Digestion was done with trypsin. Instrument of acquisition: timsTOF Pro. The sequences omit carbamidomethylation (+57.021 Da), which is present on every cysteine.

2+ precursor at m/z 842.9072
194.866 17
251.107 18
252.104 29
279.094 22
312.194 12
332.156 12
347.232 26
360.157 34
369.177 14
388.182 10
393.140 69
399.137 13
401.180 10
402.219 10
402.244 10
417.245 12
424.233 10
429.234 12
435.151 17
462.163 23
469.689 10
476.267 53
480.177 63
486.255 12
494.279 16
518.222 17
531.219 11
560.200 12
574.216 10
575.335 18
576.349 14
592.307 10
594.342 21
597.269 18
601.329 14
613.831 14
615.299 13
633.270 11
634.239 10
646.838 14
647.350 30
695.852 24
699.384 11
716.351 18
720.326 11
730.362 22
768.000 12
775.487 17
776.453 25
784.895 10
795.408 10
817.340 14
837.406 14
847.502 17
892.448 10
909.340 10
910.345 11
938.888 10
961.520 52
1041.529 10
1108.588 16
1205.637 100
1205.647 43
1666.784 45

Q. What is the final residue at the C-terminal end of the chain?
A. K = lysine.

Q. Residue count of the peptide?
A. The peptide has 15 residues.

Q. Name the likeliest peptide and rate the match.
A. DYNSPFDASIVESLK
How sure: 99%

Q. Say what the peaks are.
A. a2 at 251.11; b2 at 279.09; y3 at 347.23; internal PFD at 360.16; b3 at 393.14; internal SIVE at 429.23; b4-H2O at 462.16; y4 at 476.27; b4 at 480.18; internal PFDAS at 518.22; b5-NH3 at 560.20; y5 at 575.34; y12 2+ at 646.84; b8 at 910.35; y9 at 961.52; y10 at 1108.59; y11 at 1205.64